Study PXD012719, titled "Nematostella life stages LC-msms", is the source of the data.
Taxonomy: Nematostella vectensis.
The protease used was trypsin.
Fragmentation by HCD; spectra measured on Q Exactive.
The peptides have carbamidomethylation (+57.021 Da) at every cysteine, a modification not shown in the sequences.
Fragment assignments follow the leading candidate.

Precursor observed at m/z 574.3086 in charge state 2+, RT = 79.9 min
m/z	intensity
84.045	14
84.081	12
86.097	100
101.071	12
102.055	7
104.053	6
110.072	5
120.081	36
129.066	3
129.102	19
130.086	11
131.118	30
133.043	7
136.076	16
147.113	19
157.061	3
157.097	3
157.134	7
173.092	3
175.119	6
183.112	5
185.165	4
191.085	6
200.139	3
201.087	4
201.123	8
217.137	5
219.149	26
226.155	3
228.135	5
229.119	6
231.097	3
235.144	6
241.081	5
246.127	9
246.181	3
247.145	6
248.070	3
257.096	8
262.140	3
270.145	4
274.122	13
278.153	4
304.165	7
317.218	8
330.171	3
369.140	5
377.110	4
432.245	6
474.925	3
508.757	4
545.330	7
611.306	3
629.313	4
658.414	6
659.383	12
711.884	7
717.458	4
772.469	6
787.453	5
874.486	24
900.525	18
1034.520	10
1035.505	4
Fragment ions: 147.113 is y1 +K | 246.181 is y2 +V | 317.218 is y3 +A | 432.245 is y4 +D | 545.330 is y5 +L | 658.414 is y6 +I | 787.453 is y7 +E | 874.486 is y8 +S | 1034.520 is y9 +C | 274.122 is b2 +IC | 129.102 is y1-H2O | 130.086 is y1-NH3 | 508.757 is y9-H2O(2+) | 246.127 is a2 | 377.110 is CSE internal | 84.045 is imm E-H2O | 84.081 is imm K-NH3 | 86.097 is imm L/I | 102.055 is imm E | 133.043 is imm C(cam)
Peptide matches:
#1 ICSEILDAVK [90%]
Elemental formula: C49H86N12O17S | Theoretical neutral mass: 1146.5955 Da | Bonds covered: 9 of 9 | Species: Nematostella vectensis | Observed mass: 1146.603 Da | Cleavage: one end was not made by the enzyme